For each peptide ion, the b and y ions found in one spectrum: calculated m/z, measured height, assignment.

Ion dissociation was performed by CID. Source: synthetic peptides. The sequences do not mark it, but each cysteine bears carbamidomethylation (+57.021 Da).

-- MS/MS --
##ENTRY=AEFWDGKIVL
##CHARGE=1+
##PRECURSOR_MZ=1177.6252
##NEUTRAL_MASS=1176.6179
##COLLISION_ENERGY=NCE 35
Ion m/z	RA	assignment
348.155	1	b3
472.349	1	y4
529.371	6	y5
534.235	4	b4
644.398	3	y6
649.262	10	b5
706.283	10	b6
830.477	2	y7
834.378	23	b7
947.462	100	b8
977.545	9	y8
1046.531	89	b9

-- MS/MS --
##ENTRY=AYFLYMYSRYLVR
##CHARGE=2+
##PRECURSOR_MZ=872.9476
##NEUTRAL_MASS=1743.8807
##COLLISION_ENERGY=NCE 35
Ion m/z	RA	assignment
274.187	8	y2
382.176	48	b3
387.271	13	y3
397.238	3	y6^2
478.769	13	y7^2
495.260	24	b4
544.289	10	y8^2
550.335	33	y4
598.284	19	b9^2
625.821	35	y9^2
658.324	35	b5
682.363	35	y10^2
706.436	16	y5
736.358	35	b11^2
755.897	33	y11^2
785.892	29	b12^2
789.364	19	b6
793.468	21	y6
837.429	54	y12^2
952.427	14	b7
956.531	10	y7
1087.572	17	y8
1195.560	29	b9
1250.635	16	y9
1358.624	21	b10
1363.719	3	y10
1471.708	32	b11
1570.776	100	b12

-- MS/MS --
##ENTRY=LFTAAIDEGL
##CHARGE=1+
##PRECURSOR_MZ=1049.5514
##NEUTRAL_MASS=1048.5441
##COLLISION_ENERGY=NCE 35
Ion m/z	RA	assignment
504.282	6	b5
546.277	4	y5
617.366	13	b6
688.351	5	y7
732.393	11	b7
789.399	30	y8
861.435	27	b8
918.457	100	b9
936.467	5	y9